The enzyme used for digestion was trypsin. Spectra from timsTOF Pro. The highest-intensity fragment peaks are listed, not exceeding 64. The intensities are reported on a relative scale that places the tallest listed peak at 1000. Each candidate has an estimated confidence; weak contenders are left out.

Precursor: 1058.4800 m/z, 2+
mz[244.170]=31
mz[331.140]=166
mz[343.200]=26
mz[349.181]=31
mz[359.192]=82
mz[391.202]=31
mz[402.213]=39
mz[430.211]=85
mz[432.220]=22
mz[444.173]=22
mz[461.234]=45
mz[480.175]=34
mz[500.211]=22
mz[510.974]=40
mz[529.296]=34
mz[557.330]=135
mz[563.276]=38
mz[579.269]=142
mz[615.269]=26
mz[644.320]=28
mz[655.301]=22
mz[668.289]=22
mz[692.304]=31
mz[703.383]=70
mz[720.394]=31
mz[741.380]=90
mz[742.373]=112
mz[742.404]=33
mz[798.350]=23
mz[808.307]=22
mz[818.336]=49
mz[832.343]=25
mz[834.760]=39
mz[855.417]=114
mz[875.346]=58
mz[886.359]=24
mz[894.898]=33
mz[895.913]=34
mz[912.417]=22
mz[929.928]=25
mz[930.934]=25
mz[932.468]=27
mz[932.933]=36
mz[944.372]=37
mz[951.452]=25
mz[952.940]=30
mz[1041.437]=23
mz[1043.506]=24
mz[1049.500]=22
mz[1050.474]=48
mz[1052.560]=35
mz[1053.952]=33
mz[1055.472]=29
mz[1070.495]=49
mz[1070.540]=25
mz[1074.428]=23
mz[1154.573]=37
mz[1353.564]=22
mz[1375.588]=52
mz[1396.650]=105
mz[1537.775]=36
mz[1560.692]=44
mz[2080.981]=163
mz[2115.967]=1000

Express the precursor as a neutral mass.
2114.945 Da, where the mass equals 2 times (m/z − 1.00728).

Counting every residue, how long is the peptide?
20 residues.

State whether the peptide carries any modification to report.
Yes. The peptide carries the following: carbamidomethylation on C1.

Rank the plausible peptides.
C[Carbamidomethyl]VAVGESDGSIWNPDGIDPK
Probability correct: 0.99

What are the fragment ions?
y2 at 244.170, b3 at 331.140, y3 at 359.192, a4 at 402.213, b4 at 430.211, y5 at 529.296, y6 at 644.320, y7 at 741.380, b8 at 818.336, y8 at 855.417, b9 at 875.346, b10-18 at 944.372, precursor-18^2 at 1049.500, y10 at 1154.573, b13 at 1375.588, y13-17 at 1396.650, precursor at 2115.967

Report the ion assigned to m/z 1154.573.
The peak at m/z 1154.573 is assigned to y10, which represents the last 10 residues (IWNPDGIDPK), charge 1+.

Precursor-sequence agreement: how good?
Expected m/z 1058.4862; deviation -5.9 ppm.

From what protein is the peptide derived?
Glutamate dehydrogenase 1, mitochondrial (GLUD1, A0A140T871), residues 330 to 349.

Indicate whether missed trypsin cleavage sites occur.
None were missed.